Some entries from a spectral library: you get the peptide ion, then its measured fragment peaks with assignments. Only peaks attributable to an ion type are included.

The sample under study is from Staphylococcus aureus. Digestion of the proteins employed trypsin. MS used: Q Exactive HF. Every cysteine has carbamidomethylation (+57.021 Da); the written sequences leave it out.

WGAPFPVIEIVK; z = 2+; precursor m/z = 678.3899
(120.0811, 19) [imm F]
(129.1025, 9) [y1-H2O]
(130.0864, 7) [y1-NH3]
(147.1129, 13) [y1]
(159.0918, 70) [imm W]
(216.1133, 5) [a2]
(244.1082, 100) [b2]
(246.1813, 12) [y2]
(310.2126, 23) [int PVI]
(315.1452, 27) [b3]
(342.1812, 8) [int PFP]
(342.2029, 4) [int VIE]
(344.1968, 3) [int FPV]
(356.2178, 11) [int IEI]
(359.2656, 10) [y3]
(399.2608, 17) [y7^2]
(439.2553, 58) [int PVIE]
(441.2492, 19) [int PFPV]
(455.2859, 5) [int VIEI]
(470.2972, 4) [y4-H2O]
(488.3079, 16) [y4]
(552.3392, 35) [int PVIEI]
(554.3339, 11) [int PFPVI]
(601.3919, 20) [y5]
(651.4078, 11) [int PVIEIV]
(683.3762, 21) [int PFPVIE]
(700.4628, 7) [y6]
(797.5150, 69) [y7]
(944.5820, 11) [y8]
(1041.6349, 20) [y9]
(1169.6912, 4) [y11]
Match probability: 99%

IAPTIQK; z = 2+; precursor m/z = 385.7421
(70.0658, 38) [imm P]
(84.0451, 2) [imm Q-NH3]
(84.0814, 8) [imm K-NH3]
(86.0970, 100) [imm L/I]
(101.0714, 4) [imm Q]
(129.1025, 11) [y1-H2O]
(130.0865, 4) [y1-NH3]
(147.1129, 7) [y1]
(157.1337, 37) [a2]
(171.1129, 8) [int PT-CO]
(181.0973, 11) [int PT-H2O]
(185.1287, 12) [b2]
(187.1442, 4) [int TI-CO]
(197.1286, 1) [int TI-H2O]
(199.1079, 13) [int PT]
(215.1390, 2) [int TI]
(242.1502, 6) [int IQ]
(257.1608, 10) [y2-H2O]
(258.1451, 17) [y2-NH3]
(270.1447, 2) [int APT]
(275.1715, 11) [y2]
(293.6817, 13) [y5^2]
(312.1919, 4) [int PTI]
(343.1982, 2) [int TIQ]
(388.2553, 8) [y3]
(440.2503, 4) [int PTIQ]
(489.3033, 11) [y4]
(586.3560, 7) [y5]
Match probability: 99%

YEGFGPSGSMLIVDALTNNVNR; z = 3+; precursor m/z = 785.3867
(175.1190, 14) [y1]
(185.1649, 7) [int IV-CO]
(187.0716, 5) [int EG]
(213.1599, 5) [int IV]
(215.1028, 13) [int VD]
(216.0978, 6) [int TN]
(242.1133, 5) [int GPS]
(265.1183, 18) [a2]
(272.1352, 9) [y2-NH3]
(286.1396, 7) [int VDA]
(289.1621, 12) [y2]
(293.1130, 16) [b2]
(328.1870, 8) [int IVD]
(330.1423, 5) [int TNN]
(350.1341, 13) [b3]
(388.2303, 9) [y3]
(485.2468, 5) [y4-NH3]
(502.2730, 17) [y4]
(573.2704, 6) [int PSGSML]
(599.2917, 7) [y5-NH3]
(616.3163, 43) [y5]
(700.3371, 11) [y6-NH3]
(717.3640, 100) [y6]
(813.4245, 6) [y7-NH3]
(830.4477, 40) [y7]
(864.3521, 13) [b9-H2O]
(882.3626, 9) [b9]
(883.4744, 6) [y8-H2O]
(884.4633, 8) [y8-NH3]
(901.4857, 44) [y8]
(995.3915, 13) [b10-H2O]
(998.5029, 8) [y9-H2O]
(999.4901, 11) [y9-NH3]
(1013.4037, 20) [b10]
(1016.5122, 65) [y9]
(1097.5668, 7) [y10-H2O]
(1098.5792, 7) [y10-H2O 13C]
(1108.4753, 16) [b11-H2O]
(1115.5806, 42) [y10]
(1126.4875, 24) [b11]
(1221.5594, 5) [b12-H2O]
(1228.6633, 11) [y11]
(1239.5673, 9) [b12]
Match probability: 99%